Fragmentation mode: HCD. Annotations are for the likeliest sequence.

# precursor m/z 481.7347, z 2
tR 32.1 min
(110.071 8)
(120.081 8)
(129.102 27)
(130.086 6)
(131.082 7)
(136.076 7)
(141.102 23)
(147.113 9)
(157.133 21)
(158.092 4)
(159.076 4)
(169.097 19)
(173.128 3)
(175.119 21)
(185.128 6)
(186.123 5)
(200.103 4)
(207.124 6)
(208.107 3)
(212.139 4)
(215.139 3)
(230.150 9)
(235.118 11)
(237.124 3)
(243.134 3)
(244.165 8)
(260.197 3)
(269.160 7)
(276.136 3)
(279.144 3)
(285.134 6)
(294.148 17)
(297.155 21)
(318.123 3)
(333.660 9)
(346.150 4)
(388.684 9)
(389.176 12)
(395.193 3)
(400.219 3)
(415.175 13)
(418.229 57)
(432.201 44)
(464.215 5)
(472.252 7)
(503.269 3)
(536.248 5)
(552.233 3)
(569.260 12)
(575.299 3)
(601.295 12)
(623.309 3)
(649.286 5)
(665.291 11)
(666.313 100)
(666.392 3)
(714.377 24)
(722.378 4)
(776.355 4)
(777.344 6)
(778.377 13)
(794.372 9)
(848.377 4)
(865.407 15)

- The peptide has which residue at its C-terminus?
  Arginine, written R.

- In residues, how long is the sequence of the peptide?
  8 residues in total.

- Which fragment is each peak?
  {"110.071": "Imm-H", "141.102": "a(2)", "158.092": "y(1)-17", "169.097": "b(2)", "175.119": "y(1)", "200.103": "AQ internal", "207.124": "PH-28 internal", "235.118": "PH internal", "269.160": "a(3)", "279.144": "b(3)-18", "285.134": "y(4)(2+)", "297.155": "b(3)", "318.123": "y(2)-17", "333.660": "y(5)(2+)", "389.176": "y(6)-17(2+)", "415.175": "y(3)-17", "432.201": "y(3)", "552.233": "y(4)-17", "569.260": "y(4)", "649.286": "y(5)-17", "666.313": "y(5)", "777.344": "y(6)-17", "794.372": "y(6)", "848.377": "y(7)-17", "865.407": "y(7)"}

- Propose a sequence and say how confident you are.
  PAQPHPC(+57.02)R 99%

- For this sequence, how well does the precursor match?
  The error is -0.4 ppm relative to the theoretical m/z of 481.7349.

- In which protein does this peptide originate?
  Fibrillin-1 (FBN1, P35555), residues 225 to 232; number of other genes with the same peptide: 1.